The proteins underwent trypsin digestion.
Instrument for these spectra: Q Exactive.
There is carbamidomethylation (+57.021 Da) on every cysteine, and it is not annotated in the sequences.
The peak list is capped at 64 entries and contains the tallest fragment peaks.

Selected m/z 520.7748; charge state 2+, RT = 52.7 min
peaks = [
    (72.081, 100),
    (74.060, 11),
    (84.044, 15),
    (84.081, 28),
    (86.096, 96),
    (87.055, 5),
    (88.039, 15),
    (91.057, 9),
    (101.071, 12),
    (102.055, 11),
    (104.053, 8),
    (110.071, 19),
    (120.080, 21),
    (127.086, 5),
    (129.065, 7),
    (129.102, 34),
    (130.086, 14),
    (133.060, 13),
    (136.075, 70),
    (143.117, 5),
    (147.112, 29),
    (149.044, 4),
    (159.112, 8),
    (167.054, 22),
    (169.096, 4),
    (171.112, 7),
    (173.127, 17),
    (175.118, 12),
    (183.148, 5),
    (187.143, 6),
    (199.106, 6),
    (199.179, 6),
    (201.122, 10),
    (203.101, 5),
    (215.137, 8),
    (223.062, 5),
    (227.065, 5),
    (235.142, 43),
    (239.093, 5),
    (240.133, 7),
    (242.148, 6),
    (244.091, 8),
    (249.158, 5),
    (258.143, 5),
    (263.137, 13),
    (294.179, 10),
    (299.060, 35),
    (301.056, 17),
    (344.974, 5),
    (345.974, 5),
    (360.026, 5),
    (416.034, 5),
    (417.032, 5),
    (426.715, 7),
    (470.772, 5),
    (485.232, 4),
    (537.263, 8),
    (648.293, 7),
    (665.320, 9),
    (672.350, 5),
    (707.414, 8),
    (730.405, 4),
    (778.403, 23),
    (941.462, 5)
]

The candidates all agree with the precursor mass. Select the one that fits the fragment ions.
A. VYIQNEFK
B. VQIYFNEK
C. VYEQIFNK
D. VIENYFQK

A, VYIQNEFK.

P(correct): 99%
Annotation: 72.081 (imm(V)); 84.044 (imm(E-H2O)); 84.081 (imm(K-NH3)); 86.096 (imm(L/I)); 87.055 (imm(N)); 101.071 (imm(Q)); 102.055 (imm(E)); 120.080 (imm(F)); 129.102 (y1-H2O); 130.086 (y1-NH3); 136.075 (imm(Y)); 147.112 (y1); 235.142 (a2); 242.148 (int(IQ)); 244.091 (int(NE)); 263.137 (b2); 294.179 (y2); 485.232 (int(IQNE)); 537.263 (y4); 648.293 (y5-NH3); 665.320 (y5); 778.403 (y6); 941.462 (y7)